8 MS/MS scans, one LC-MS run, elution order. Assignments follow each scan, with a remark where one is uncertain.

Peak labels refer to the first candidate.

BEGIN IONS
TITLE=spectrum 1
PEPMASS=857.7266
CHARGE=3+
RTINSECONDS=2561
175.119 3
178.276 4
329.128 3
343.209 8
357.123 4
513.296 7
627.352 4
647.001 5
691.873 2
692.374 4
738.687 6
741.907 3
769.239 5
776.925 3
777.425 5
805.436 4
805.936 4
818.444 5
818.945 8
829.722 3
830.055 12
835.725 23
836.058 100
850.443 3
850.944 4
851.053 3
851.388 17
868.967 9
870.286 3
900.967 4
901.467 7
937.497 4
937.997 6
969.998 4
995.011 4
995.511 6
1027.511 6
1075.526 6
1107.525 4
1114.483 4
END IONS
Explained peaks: 175.119 = y1, 343.209 = y3, 513.296 = y9^2+, 627.352 = y11^2+, 691.873 = y12^2+, 776.925 = y14^2+, 357.123 = b3-18, 769.239 = b6-18, 870.286 = b7-18
Peptide matches:
- C(+57.02)N(+0.98)VC(+57.02)DHTMAVEIDRGVIQEPAR	75%
- none of these	25%

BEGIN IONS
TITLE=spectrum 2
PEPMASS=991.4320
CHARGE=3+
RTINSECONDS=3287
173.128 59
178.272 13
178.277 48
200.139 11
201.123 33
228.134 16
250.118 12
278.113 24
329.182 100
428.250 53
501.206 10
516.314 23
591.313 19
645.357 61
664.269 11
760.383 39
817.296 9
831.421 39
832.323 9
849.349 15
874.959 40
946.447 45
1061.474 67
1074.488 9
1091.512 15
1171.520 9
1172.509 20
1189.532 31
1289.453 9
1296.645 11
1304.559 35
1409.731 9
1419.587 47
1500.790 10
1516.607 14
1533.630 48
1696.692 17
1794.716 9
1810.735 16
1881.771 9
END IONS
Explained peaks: 516.314 = y4, 645.357 = y5, 760.383 = y6, 831.421 = y7, 946.447 = y8, 1061.474 = y9, 1189.532 = y10, 1304.559 = y11, 1419.587 = y12, 1533.630 = y13, 1696.692 = y14, 1810.735 = y15, 1881.771 = y16, 201.123 = b2, 329.182 = b3, 428.250 = b4, 591.313 = b5, 1091.512 = b10, 1171.520 = y10-18, 1172.509 = y10-17, 1516.607 = y13-17, 1074.488 = b10-17, 173.128 = a2, 200.139 = internal QV-28, 228.134 = internal QV, 250.118 = internal YN-28, 278.113 = internal YN
Peptide matches:
- SIQVYNSNNAANYNDDQDDADERDLL	99%

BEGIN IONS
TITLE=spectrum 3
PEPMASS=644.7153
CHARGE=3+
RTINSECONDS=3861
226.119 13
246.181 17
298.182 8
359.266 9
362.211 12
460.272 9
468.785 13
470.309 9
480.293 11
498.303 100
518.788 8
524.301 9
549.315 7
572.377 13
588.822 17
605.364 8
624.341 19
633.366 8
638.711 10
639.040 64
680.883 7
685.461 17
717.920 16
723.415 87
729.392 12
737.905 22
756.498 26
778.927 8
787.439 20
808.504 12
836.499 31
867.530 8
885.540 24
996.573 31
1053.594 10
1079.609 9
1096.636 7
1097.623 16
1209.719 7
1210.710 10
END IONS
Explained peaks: 246.181 = y2, 359.266 = y3, 572.377 = y5, 685.461 = y6, 756.498 = y7, 885.540 = y8, 1096.636 = y10, 1209.719 = y11, 605.364 = y11^2+, 717.920 = y13^2+, 498.303 = b4, 298.182 = b5^2+, 723.415 = b6, 362.211 = b6^2+, 836.499 = b7, 460.272 = b8^2+, 524.301 = b9^2+, 588.822 = b10^2+, 624.341 = b11^2+, 680.883 = b12^2+, 737.905 = b13^2+, 787.439 = b14^2+, 867.530 = y8-18, 996.573 = y9-17, 1079.609 = y10-17, 480.293 = b4-18, 729.392 = b13-17^2+, 778.927 = b14-17^2+, 470.309 = a4, 808.504 = a7, 638.711 = precursor-18^3+, 639.040 = precursor-17^3+, 226.119 = internal PQ
Peptide matches:
- ERVIPQLT(-18.01)QEAINVIVK	90%

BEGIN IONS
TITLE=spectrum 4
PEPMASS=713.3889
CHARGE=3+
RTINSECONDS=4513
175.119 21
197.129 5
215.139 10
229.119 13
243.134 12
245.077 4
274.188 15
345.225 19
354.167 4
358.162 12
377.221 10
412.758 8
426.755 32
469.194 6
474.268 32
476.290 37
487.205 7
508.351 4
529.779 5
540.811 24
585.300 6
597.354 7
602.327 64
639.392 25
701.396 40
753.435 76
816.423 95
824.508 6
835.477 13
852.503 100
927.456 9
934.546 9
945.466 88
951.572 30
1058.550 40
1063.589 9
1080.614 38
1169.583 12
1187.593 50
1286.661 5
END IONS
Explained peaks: none made
Peptide matches: unassigned

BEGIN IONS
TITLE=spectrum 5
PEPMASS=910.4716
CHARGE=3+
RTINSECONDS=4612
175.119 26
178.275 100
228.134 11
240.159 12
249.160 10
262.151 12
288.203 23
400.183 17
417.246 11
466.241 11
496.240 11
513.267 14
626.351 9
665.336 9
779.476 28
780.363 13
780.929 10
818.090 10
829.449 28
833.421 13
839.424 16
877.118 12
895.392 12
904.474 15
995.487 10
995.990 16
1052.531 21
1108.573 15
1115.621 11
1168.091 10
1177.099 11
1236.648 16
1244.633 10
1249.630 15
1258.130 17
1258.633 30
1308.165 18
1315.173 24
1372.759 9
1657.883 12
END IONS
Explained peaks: 1115.621 = y9, 1372.759 = y11, 780.929 = y13^2+, 1657.883 = y14, 829.449 = y14^2+, 995.487 = y17^2+, 1108.573 = y19^2+, 400.183 = b4, 513.267 = b5, 626.351 = b6, 496.240 = b5-17, 995.990 = y17^2+ isotope
Peptide matches:
- GDINILLC(+57.02)GDPSTSK(+42.01)SQILQYVHK as its M+1 isotope	90%

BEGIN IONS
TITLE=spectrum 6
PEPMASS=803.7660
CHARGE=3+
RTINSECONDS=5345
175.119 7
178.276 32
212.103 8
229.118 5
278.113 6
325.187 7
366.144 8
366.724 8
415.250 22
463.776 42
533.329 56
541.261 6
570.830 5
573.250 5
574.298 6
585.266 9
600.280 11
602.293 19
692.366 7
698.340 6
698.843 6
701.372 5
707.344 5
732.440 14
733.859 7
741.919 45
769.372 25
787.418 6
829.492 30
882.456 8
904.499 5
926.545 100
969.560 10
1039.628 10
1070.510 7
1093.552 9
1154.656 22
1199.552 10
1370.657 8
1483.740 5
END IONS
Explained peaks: 732.440 = y6, 366.724 = y6^2+, 829.492 = y7, 415.250 = y7^2+, 926.545 = y8, 463.776 = y8^2+, 1039.628 = y9, 1154.656 = y10, 904.499 = y16^2+, 278.113 = b2, 602.293 = b5, 1370.657 = b12, 1483.740 = b13, 585.266 = b5-17, 574.298 = a5, 212.103 = internal NP, 229.118 = internal ID, 325.187 = internal PNL, 541.261 = internal PVTEN
Peptide matches:
- YNPNLPVTENIDLPPPLLSRF	90%

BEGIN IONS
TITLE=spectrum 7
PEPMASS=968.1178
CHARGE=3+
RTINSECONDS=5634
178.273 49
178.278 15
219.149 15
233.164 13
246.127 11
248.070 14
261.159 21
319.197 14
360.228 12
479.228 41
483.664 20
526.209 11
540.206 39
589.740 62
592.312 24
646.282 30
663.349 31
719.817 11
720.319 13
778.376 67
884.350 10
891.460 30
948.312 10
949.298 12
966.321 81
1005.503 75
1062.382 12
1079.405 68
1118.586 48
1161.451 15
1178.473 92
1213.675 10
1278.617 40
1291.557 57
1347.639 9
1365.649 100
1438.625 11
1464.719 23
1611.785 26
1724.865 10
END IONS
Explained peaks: 319.197 = y3, 479.228 = y4, 592.312 = y5, 663.349 = y6, 778.376 = y7, 891.460 = y8, 1005.503 = y9, 1118.586 = y10, 1278.617 = y11, 1365.649 = y12, 1464.719 = y13, 1611.785 = y14, 1724.865 = y15, 966.321 = b9, 483.664 = b9^2+, 1079.405 = b10, 540.206 = b10^2+, 1178.473 = b11, 589.740 = b11^2+, 1291.557 = b12, 646.282 = b12^2+, 1438.625 = b13, 719.817 = b13^2+, 1347.639 = y12-18, 948.312 = b9-18, 949.298 = b9-17, 1062.382 = b10-17, 1161.451 = b11-17, 233.164 = internal IF-28, 248.070 = internal SC(+57.02), 261.159 = internal IF, 360.228 = internal VIF, 720.319 = b13^2+ isotope
Peptide matches:
- NSSSHSSC(+47.98)QLVIFVSC(+57.02)LNIDALC(+57.02)ATK	75%
- none of these	25%

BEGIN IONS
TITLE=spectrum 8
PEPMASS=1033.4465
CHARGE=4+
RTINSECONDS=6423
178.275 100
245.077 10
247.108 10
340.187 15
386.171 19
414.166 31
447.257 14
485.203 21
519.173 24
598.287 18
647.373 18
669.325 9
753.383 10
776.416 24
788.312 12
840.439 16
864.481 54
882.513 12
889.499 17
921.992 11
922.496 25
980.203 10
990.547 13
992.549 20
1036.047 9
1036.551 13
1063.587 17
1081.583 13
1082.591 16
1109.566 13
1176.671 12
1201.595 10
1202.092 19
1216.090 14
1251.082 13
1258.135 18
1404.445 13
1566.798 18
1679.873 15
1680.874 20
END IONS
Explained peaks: 447.257 = y4, 647.373 = y6, 776.416 = y7, 889.499 = y8, 990.547 = y9, 864.481 = y15^2+, 921.992 = y16^2+, 1036.047 = y18^2+, 1109.566 = y19^2+, 1404.445 = b11, 1201.595 = y21-98^2+, 1258.135 = y22-98^2+, 519.173 = b4-17, 922.496 = y16^2+ isotope, 1036.551 = y18^2+ isotope, 1202.092 = y21-98^2+ isotope
Peptide matches:
- QYEDLENS(+79.97)DDDLLS(+79.97)DM(+15.99)DIDPLREELTLESLSNVK as its M+1 isotope	75%
- QY(+79.97)EDLENSDDDLLS(+79.97)DM(+15.99)DIDPLREELTLESLSNVK as its M+1 isotope	10%

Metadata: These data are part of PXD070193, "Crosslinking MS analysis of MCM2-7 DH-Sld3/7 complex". In terms of species, the sample is from Saccharomyces cerevisiae. Sample details: run type: fraction series; material: purified MCM2-7 double hexamer-Sld3/Sld7 protein complex; treatment: BS3 crosslinking; dose: 5 mM BS3; extract: tryptic peptides, size exclusion enriched crosslinked peptides; fraction: SEC fraction 8. Digestion was done with trypsin. The instrument used was Orbitrap Fusion Lumos.